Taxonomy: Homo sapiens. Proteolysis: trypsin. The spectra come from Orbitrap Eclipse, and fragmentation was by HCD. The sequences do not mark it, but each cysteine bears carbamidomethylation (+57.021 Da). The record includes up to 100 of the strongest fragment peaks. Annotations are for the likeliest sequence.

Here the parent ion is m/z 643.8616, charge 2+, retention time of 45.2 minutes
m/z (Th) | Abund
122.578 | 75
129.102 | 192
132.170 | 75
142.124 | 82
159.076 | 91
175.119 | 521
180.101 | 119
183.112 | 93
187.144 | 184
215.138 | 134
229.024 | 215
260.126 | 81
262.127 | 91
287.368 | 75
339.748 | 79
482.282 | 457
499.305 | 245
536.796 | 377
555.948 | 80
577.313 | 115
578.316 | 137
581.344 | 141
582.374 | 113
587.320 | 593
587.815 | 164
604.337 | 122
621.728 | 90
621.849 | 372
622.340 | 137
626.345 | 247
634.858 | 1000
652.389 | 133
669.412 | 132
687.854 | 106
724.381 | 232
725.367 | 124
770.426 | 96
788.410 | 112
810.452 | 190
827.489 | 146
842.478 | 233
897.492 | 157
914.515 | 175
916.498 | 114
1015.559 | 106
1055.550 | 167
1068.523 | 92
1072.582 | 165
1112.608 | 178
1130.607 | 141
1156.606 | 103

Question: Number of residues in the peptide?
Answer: The peptide is 13 residues long.

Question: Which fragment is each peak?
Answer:
175.12  y1
499.31  y4
669.41  y6
827.49  y8
914.52  y9
1015.56  y10
1072.58  y11
536.80  y11²⁺
587.32  y12²⁺
215.14  b2
788.41  b9
1112.61  b12
482.28  y4-NH3
581.34  y5-NH3
652.39  y6-NH3
810.45  y8-NH3
897.49  y9-NH3
1055.55  y11-NH3
1156.61  y12-NH3
578.32  y12-H2O²⁺
187.14  a2
634.86  p-H2O²⁺
159.08  TG internal
260.13  TGT internal

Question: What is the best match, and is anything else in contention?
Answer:
- LTGTSGTAVPARR (confidence 99%)

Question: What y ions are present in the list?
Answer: y1, y4, y6, y8, y9, y10, y11 and y12.

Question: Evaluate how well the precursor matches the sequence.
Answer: Error -1.2 ppm vs. calculated m/z 643.8624.